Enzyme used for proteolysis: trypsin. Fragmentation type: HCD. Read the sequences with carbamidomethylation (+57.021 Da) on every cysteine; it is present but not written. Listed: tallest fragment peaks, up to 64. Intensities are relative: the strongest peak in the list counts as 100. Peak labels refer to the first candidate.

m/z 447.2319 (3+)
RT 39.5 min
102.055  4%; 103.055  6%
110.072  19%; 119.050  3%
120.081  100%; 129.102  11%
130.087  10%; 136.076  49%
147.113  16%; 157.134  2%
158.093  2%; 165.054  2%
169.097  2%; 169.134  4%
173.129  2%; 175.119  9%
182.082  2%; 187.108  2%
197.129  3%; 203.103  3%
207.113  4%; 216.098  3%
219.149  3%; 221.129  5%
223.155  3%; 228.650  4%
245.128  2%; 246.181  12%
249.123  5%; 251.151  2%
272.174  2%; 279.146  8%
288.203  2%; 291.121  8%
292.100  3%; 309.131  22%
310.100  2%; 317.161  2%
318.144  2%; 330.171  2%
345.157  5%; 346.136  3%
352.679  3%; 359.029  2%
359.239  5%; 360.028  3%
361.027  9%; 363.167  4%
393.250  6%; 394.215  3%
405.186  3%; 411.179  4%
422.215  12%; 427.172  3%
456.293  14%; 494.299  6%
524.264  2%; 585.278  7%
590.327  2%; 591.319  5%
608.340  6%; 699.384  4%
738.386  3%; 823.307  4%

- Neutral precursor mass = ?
  The neutral mass is 1338.674 Da, from (m/z − 1.00728) × 3.

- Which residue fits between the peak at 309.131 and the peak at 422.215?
  The gap comes to 113.084. The residue that fits is leucine or isoleucine (L/I), residue mass 113.084.

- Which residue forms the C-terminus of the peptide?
  K = lysine.

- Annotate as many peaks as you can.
    147.113 y1 +K
  246.181 y2 +V
  393.250 y3 +F
  197.129 y3^2
  494.299 y4 +T
  608.340 y5 +N
  309.131 b3 +GNH
  422.215 b4 +I
  585.278 b5 +Y
  129.102 y1-H2O
  130.087 y1-NH3
  590.327 y5-H2O
  591.319 y5-NH3
  738.386 y6-NH3
  291.121 b3-H2O
  292.100 b3-NH3
  405.186 b4-NH3
  216.098 internal NT
  221.129 internal TF-CO
  223.155 internal HI-CO
  249.123 internal TF
  251.151 internal HI
  345.157 internal FNT-H2O
  363.167 internal FNT
  110.072 imm H
  120.081 imm F
  136.076 imm Y

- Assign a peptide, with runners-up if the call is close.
  * GNHIYFNTFVK, probability 0.99